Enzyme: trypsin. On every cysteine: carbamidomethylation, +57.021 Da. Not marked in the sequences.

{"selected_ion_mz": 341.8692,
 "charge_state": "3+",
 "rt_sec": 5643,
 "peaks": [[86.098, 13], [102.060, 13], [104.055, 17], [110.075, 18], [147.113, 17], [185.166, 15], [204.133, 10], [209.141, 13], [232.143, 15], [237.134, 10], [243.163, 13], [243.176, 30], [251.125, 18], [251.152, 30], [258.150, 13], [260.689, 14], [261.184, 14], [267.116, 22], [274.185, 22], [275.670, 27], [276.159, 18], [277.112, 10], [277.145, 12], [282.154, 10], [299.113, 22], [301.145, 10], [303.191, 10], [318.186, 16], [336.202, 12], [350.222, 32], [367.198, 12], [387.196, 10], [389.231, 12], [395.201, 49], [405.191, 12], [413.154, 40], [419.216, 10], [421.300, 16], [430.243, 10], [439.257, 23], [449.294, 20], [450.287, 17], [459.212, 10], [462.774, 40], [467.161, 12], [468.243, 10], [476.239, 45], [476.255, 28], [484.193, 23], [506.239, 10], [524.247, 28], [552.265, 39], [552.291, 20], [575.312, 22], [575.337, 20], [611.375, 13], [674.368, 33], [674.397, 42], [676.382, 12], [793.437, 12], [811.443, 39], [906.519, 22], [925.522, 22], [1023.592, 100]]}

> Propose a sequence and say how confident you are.
VIHVVGTNGK
Chance of being right: 0.99

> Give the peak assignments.
precursor (1023.592), y5 (476.239), y9++ (462.774), y8 (811.443), b3 (350.222), y9-H2O (906.519), y6 (575.312), b4 (449.294), y1 (147.113), a2 (185.166), Imm-L/I (86.098), y8-H2O (793.437), HVV internal (336.202), y5-NH3 (459.212), y2 (204.133), y3-NH3 (301.145), b6++ (303.191), b9-H2O++ (430.243)

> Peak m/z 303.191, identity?
Peak at m/z 303.191, assigned b6++: the first 6 residues (VIHVVG), charge 2+.

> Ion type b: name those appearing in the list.
b3, b4 and b6.

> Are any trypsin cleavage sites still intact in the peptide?
There are none.

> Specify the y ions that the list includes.
y1, y2, y5, y6, y8 and y9.